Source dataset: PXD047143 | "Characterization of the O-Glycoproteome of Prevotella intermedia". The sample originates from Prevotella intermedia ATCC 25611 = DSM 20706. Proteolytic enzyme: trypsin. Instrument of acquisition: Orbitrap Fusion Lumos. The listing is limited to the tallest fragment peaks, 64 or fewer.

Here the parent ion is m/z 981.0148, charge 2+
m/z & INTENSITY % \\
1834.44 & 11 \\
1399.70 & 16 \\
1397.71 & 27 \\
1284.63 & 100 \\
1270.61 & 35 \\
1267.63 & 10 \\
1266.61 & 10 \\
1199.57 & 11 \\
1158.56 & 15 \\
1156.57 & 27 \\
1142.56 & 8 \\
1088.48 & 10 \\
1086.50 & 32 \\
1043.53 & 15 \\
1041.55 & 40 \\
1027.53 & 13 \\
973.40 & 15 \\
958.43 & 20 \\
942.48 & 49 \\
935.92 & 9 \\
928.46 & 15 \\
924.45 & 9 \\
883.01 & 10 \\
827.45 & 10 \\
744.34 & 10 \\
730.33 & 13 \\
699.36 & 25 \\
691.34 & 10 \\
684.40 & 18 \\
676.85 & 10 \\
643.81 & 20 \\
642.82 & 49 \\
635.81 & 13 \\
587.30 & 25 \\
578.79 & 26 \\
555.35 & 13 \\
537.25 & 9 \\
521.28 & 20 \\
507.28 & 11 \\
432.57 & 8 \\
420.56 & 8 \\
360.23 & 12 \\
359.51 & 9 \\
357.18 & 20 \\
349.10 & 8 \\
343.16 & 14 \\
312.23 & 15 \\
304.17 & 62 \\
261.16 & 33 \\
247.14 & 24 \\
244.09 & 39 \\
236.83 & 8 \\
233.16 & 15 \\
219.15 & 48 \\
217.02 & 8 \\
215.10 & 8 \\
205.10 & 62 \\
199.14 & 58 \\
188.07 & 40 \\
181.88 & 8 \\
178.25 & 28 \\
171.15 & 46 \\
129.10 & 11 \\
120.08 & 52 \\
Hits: {"VVIKDEEDIDQILFVW": 0.99}
Mods: none; Chemical formula: C92H141N19O28; Error: -2.2 ppm; Share of listed intensity explained: 60%; Bonds covered: 11 of 15; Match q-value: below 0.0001; Organism: Prevotella intermedia
Fragment annotation:
y1 205.10
y2 304.17
b2 199.14
b3 312.23
b5 555.35
b6 684.40
b8 928.46
b9 1041.55
b9^2 521.28
b10 1156.57
b10^2 578.79
b11 1284.63
b11^2 642.82
b12 1397.71
b12^2 699.36
b11-18 1266.61
a2 171.15
int(FV-28) 219.15
int(LF-28) 233.16
int(DQ) 244.09
int(FV) 247.14
int(LF) 261.16
int(IDQ) 357.18
int(LFV) 360.23
F immonium 120.08